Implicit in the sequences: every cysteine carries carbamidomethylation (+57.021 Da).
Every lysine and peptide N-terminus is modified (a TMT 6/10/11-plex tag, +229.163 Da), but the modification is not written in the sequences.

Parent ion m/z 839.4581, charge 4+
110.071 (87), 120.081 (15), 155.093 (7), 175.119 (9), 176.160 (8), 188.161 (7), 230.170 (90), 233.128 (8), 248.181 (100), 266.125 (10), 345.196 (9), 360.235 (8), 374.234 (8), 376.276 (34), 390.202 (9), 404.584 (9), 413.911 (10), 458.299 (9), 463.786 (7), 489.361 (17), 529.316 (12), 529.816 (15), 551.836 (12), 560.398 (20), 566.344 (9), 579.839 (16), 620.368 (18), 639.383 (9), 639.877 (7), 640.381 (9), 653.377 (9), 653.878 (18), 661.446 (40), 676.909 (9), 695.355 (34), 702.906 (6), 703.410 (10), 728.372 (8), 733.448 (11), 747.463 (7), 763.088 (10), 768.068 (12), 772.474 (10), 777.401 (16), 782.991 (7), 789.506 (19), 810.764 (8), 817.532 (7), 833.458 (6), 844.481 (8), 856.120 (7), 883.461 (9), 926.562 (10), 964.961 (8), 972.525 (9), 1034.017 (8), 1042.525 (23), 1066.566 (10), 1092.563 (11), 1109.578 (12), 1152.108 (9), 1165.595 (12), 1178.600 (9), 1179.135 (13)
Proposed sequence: N[Deamidated]GYGFINRNDTKEDVFVHQTAIK
Reliability: 85%
PTMs: deamidation on N1 | Formula: C142[13C]12H239N36[15N]3O44 | Mass error: +1.7 ppm | Bond coverage: 10 of 22 | Stretches of unproven order: G2-D14
Peaks accounted for: intact tag = 230.170; Imm-H = 110.071; y4 = 661.446; y1 = 376.276; b14 3+ = 695.355; b14 2+ = 1042.525; y3 = 560.398; y5 = 789.506; y2 = 489.361; b16 3+ = 777.401; Imm-F = 120.081; b16 2+ = 1165.595; y5-NH3 = 772.474; y6 = 926.562; b1 = 345.196; b15 3+ = 728.372; b14-NH3 2+ = 1034.017; y6 2+ = 463.786

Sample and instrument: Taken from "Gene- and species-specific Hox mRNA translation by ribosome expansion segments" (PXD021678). This sample is of Mus musculus origin. Experimental condition: strain: C3H/10T1/2; material: cell lysate; extract: 4xS1m aptamer RNA pulldown, RNase A eluate. Protease: trypsin. The spectra come from LTQ Orbitrap Elite, and fragmentation was by HCD.